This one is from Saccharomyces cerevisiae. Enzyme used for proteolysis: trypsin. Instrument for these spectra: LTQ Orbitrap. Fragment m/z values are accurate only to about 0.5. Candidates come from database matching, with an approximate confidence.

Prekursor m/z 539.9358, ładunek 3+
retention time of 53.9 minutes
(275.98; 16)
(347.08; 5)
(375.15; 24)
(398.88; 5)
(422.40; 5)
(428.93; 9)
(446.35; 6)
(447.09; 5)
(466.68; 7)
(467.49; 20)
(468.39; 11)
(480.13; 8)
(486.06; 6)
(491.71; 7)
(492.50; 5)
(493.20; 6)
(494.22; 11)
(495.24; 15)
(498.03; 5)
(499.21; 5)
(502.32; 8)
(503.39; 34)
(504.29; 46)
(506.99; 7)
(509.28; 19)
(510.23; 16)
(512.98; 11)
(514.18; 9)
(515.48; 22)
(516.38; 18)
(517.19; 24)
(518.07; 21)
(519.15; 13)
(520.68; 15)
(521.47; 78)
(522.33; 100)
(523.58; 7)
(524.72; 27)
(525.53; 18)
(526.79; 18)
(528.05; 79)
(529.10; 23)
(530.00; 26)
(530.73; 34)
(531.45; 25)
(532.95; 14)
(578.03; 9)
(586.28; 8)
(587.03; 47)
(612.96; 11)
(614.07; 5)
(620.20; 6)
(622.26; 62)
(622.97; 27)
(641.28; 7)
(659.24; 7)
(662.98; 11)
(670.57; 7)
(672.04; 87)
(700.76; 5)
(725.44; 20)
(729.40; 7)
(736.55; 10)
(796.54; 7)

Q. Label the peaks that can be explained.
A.
y7 725.44
y8 796.54
y8++ 398.88
y11++ 587.03
y12++ 622.26
y13++ 672.04
y14++ 729.40
b2 275.98
b3 375.15
b4 446.35
b6 659.24
b10++ 504.29
b6-H2O 641.28
a3 347.08

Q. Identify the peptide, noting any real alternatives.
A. C[Carbamidomethyl]DVAVNYAGGLHHAK[Label:13C(6)]
Confidence: 0.99

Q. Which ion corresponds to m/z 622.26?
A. The ion at m/z 622.26 is y12++, corresponding to the last 12 residues (AVNYAGGLHHAK), charge 2+.

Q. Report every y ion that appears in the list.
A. y7, y8, y11, y12, y13 and y14.